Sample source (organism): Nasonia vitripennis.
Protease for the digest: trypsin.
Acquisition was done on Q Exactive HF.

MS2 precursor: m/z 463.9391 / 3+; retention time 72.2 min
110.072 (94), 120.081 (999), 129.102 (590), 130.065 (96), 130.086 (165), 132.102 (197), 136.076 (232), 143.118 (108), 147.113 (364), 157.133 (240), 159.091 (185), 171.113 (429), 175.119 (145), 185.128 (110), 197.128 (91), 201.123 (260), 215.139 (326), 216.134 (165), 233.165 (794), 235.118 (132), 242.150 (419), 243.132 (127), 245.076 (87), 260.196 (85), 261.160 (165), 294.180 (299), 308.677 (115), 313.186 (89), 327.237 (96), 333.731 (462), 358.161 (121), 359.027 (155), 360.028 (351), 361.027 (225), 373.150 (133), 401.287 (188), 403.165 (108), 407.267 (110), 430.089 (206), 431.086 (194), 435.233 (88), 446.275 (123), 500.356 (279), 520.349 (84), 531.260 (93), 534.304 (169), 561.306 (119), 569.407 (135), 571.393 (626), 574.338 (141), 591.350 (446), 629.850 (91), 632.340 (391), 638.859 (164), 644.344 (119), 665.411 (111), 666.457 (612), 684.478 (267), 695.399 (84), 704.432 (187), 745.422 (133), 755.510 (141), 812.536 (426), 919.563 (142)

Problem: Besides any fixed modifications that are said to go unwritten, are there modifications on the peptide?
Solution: None.

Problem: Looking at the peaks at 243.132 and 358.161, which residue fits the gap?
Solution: That is a gap of 115.029, so it matches aspartate (D) (residue mass 115.027).

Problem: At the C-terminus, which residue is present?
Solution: Lysine, symbol K.

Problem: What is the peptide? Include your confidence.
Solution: IEDLSKLPSIFK - secure, 99%

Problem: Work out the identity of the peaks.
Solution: 120.081 [F immonium], 129.102 [y1-H2O], 130.086 [y1-NH3], 147.113 [y1], 215.139 [a2], 243.132 [b2], 294.180 [y2], 358.161 [b3], 407.267 [y3], 574.338 [y10++], 591.350 [y5], 629.850 [y11-H2O++], 638.859 [y11++], 695.399 [precursor++], 704.432 [y6], 919.563 [y8]
Likely also present: LGALAVLIR, 2+, precursor 463.31. Ions: 171.113 [b2], 175.119 [y1], 242.150 [b3], 401.287 [y3], 500.356 [y4], 571.393 [y5], 684.478 [y6], 755.510 [y7], 812.536 [y8]